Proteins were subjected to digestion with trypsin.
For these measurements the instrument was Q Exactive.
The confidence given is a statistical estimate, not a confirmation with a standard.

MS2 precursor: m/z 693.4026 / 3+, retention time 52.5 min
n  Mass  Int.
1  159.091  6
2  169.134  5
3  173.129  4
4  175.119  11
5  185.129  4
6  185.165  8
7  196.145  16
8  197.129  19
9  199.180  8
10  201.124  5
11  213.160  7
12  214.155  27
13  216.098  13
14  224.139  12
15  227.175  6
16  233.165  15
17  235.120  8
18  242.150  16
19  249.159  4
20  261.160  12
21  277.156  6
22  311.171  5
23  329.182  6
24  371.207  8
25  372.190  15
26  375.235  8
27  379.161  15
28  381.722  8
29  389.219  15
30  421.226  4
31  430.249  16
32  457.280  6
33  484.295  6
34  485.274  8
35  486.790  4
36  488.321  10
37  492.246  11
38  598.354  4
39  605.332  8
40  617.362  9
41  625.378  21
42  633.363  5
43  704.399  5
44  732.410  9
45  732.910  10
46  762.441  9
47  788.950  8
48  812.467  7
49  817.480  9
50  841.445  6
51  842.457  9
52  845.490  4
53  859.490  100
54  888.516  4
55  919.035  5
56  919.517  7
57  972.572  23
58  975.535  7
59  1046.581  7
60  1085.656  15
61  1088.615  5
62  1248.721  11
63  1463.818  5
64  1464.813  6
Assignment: QLFILSQYLLPHHLLSR
Probability correct: 0.99
Modified residues: none | Molecular formula: C99H156N26O23 | Theoretical neutral mass: 2077.1837 Da | Share of listed intensity explained: 80% | Backbone bonds with an ion: 13 of 16 | Order not fixed by the main ion series: Q1-L2, S6-Q7, L15-S16
Fragment annotation: 173.129 (internal LS-28), 175.119 (y1), 199.180 (internal IL-28), 201.124 (internal LS), 214.155 (a2), 216.098 (internal SQ), 224.139 (b2-18), 227.175 (internal IL), 233.165 (internal LF-28), 235.120 (internal PH), 242.150 (b2), 249.159 (internal YL-28), 261.160 (internal LF), 277.156 (internal YL), 311.171 (internal LSQ-18), 329.182 (internal LSQ), 371.207 (b3-18), 372.190 (b3-17), 375.235 (y3), 379.161 (internal SQY), 381.722 (y6^2), 389.219 (b3), 430.249 (y7^2), 484.295 (b4-18), 485.274 (b4-17), 486.790 (y8^2), 488.321 (y4), 492.246 (internal LSQY), 598.354 (b5-17), 625.378 (y5), 732.410 (y12^2), 732.910 (y12^2+i), 762.441 (y6), 788.950 (y13^2), 812.467 (b7-18), 842.457 (y7-17), 845.490 (y14^2), 859.490 (y7), 919.035 (y15^2), 972.572 (y8), 975.535 (b8-18), 1085.656 (y9), 1088.615 (b9-18), 1248.721 (y10), 1463.818 (y12), 1464.813 (y12+i)